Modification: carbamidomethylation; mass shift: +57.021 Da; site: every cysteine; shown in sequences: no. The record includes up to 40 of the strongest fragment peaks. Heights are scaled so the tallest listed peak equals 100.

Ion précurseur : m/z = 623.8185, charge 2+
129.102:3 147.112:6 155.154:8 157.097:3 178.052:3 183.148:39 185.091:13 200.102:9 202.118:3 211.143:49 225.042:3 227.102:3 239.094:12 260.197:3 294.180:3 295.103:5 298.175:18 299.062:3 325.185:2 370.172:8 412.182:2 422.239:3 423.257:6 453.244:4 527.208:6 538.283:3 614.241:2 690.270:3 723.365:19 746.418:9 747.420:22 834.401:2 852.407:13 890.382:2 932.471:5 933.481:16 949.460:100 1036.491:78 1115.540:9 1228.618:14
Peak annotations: y9+ = 1036.491 | b2+ = 211.143 | a2+ = 183.148 | y10-H2O+ = 1115.540 | y1+ = 147.112 | b4+ = 422.239 | y1-H2O+ = 129.102 | b3+ = 325.185
Suggested sequence: LPNPVEYETGK
Estimated confidence: strong
Other candidates: none close
Mods: none; Chemical formula: C56H87N13O19; Monoisotopic mass: 1245.6241 Da; Explained intensity: 37%; From protein: BMP/retinoic acid-inducible neural-specific protein 2 (BRINP2, Q9C0B6); Species: Homo sapiens; Order taken from the database: L1-P2, V5-G10

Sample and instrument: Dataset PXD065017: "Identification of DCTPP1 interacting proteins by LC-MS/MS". The sample comes from Homo sapiens. Recorded for this sample: strain: HTR-8/SVneo; material: cell lysate; treatment: anti-HA immunoprecipitation; extract: anti-HA immunoprecipitate, in-gel tryptic digest. Peptides were generated by digestion with trypsin. Data acquired on Orbitrap Eclipse. The peak lists were processed by MaxQuant, which moves fragments of known charge to their 1+ m/z.